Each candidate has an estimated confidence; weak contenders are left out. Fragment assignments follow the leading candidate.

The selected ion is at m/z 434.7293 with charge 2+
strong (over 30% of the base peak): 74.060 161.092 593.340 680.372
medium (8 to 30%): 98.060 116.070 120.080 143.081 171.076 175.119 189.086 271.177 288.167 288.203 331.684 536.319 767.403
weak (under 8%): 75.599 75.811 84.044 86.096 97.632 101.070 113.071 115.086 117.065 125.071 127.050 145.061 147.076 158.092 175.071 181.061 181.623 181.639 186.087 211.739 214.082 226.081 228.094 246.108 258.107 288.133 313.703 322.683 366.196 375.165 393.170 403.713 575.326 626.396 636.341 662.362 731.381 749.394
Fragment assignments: 74.060 a1 | 86.096 imm. L/I | 117.065 int. SG-CO | 120.080 imm. F | 127.050 int. SG-H2O | 145.061 int. SG | 147.076 int. SS-CO | 158.092 y1-NH3 | 161.092 a2 | 171.076 b2-H2O | 175.071 int. SS | 175.119 y1 | 189.086 b2 | 246.108 int. SGT | 258.107 b3-H2O | 271.177 y2-NH3 | 288.167 y5-H2O 2+ | 288.203 y2 | 331.684 y6-H2O 2+ | 536.319 y4 | 575.326 y5-H2O | 593.340 y5 | 662.362 y6-H2O | 680.372 y6 | 749.394 y7-H2O | 767.403 y7
Likeliest peptide: TSSGTFLR - 85%; else TSSGTFIR - 10%
Chemical formula: C37H61N11O13; Bonds covered: 6 of 7; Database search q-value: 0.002; Order taken from the database: T5-F6

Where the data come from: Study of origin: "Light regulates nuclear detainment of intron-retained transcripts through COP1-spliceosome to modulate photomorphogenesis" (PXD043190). Taxonomy: Arabidopsis thaliana. Experimental condition: genotype: DCS3 overexpression (HA tag); treatment: immunoprecipitation bait DCS3 (HA tag). The protein sample was treated with trypsin for digestion. The fragmentation method was HCD, and the measurements were made on Orbitrap Fusion.